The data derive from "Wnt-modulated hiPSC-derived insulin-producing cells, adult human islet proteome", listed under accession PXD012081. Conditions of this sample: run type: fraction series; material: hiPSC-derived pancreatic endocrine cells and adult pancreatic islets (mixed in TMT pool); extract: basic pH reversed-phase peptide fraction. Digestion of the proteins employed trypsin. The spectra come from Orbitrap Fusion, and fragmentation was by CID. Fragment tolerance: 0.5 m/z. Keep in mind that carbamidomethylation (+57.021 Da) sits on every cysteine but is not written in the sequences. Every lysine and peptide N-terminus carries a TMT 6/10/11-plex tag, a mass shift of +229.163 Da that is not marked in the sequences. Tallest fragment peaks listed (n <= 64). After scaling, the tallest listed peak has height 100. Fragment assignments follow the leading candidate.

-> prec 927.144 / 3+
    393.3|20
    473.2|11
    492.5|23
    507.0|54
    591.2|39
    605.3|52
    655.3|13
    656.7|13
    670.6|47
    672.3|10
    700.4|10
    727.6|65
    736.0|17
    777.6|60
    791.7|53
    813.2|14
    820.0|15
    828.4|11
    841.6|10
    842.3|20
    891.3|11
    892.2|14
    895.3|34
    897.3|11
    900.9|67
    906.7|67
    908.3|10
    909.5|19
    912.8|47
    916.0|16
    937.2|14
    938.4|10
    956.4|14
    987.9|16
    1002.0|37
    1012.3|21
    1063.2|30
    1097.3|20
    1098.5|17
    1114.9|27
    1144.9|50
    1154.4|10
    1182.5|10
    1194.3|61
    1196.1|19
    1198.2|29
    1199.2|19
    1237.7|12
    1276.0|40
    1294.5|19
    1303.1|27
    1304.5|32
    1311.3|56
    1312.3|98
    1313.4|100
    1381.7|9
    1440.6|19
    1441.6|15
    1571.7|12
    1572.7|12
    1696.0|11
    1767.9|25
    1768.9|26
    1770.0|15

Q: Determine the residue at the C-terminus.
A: R (arginine).

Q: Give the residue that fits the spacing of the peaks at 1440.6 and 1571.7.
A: The spacing comes out at 131.1. That corresponds to methionine (M), residue mass 131.0.

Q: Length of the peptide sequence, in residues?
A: Length: 18 residues.

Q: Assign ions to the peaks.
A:
727.6: b8++
1194.3: y17++
777.6: y6+
507.0: b4++
791.7: b9++
605.3: b6++
1144.9: y16++
670.6: b7++
1002.0: b12++
1063.2: y15++
1114.9: b14++
1303.1: b17++
1768.9: y14+ isotope
1767.9: y14+
492.5: b2+
842.3: b10++
1097.3: y8+
393.3: b1+
1440.6: y11+
1294.5: b17-H2O++
1196.1: b15++
1441.6: y11+ isotope
1571.7: y12+
1572.7: y12+ isotope
1237.7: b16-H2O++

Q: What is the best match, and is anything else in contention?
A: YVYKPVMNQTCCPQYTIR, high

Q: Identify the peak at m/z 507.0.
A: m/z 507.0 is labelled b4++, which refers to the first 4 residues (YVYK), charge 2+.

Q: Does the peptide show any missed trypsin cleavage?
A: There are none.